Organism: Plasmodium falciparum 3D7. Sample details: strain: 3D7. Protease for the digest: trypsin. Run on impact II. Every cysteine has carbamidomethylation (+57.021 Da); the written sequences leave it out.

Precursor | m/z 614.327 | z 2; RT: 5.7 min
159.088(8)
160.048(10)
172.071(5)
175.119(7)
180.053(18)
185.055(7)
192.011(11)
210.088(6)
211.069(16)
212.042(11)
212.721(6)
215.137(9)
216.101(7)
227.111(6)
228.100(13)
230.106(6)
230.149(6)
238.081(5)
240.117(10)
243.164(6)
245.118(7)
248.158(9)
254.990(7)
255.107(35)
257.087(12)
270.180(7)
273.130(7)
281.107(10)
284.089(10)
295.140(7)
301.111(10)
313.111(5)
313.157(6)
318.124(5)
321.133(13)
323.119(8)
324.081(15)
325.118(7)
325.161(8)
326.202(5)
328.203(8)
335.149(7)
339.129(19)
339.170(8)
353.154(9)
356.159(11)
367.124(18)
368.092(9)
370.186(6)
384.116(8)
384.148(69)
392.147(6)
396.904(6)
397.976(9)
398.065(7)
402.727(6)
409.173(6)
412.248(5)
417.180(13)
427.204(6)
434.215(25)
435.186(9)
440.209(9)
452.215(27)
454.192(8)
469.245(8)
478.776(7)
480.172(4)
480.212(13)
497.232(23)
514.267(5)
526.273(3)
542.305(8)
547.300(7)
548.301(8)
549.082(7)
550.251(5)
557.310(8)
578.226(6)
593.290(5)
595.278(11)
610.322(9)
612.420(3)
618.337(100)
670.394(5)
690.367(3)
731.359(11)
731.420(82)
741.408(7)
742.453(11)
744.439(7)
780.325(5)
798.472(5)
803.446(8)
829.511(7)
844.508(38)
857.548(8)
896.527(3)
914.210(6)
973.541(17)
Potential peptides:
* [Delta:H(2)C(2)]-NNELIALVCR - 85%
Mods: an acetaldehyde adduct on the N-terminus
Calculated monoisotopic mass: 1226.6441 Da
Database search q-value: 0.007
Protein match: Inosine-5'-monophosphate dehydrogenase (PF3D7_0920800, Q8I2U5)
Organism: Plasmodium falciparum
Measured neutral mass: 1226.639 Da
Order not fixed by the main ion series: N1-N2
Marked peaks:
- y5, 618.337
- y6, 731.420
- b3, 384.148
- y7, 844.508
- b2, 255.107
- y3, 434.215
- b4, 497.232
- b3-NH3, 367.124
- y8, 973.541
- b4-NH3, 480.212
- a3, 356.159
- b5, 610.322
- y1, 175.119
- y2, 335.149
- y4, 547.300
- a2, 227.111
- b2-NH3, 238.081
- b5-NH3, 593.290
- y2-NH3, 318.124